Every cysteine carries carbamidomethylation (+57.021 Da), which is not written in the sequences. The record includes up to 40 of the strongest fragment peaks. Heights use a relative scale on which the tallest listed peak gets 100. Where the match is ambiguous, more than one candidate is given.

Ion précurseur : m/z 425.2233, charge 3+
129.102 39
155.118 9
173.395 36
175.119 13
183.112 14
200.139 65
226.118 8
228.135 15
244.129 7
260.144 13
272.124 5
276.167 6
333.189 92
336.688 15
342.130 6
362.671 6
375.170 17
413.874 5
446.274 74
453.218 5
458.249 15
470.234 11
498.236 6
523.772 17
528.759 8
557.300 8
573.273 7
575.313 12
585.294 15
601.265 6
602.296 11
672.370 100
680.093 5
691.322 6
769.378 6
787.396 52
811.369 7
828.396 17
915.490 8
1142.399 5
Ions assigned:
175.12 → y1 +R
276.17 → y2 +T
333.19 → y3 +G
446.27 → y4 +I
575.31 → y5 +Q[+0.9840]
672.37 → y6 +P
336.69 → y6++
787.40 → y7 +D
915.49 → y8 +K
458.25 → y8++
523.77 → y9++ +M
228.14 → b2 +NL
602.30 → b5 +MKD
828.40 → b7 +PQ[+0.9840]
557.30 → y5-H2O
769.38 → y7-H2O
811.37 → b7-NH3
200.14 → a2
244.13 → internal KD
260.14 → internal MK
342.13 → internal DPQ[+0.9840]
375.17 → internal MKD
Possible sequences:
1) NLMKDPQ[+0.9840]IGTR (99%)
Mods: deamidation on Q7 | Molecular formula: C53H92N16O18S | Theoretical neutral mass: 1272.6496 Da | Matched intensity: 75% | Bond coverage: 9 of 10 | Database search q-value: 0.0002 | Observed mass: 1272.648 Da

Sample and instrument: Sample species: Ferrimicrobium acidiphilum DSM 19497. Conditions of this sample: run type: fraction series; strain: DSM 19497; material: cells; fraction: basic reverse phase fraction 05. The protein sample was treated with trypsin for digestion. Data were collected with HCD fragmentation on Orbitrap Fusion.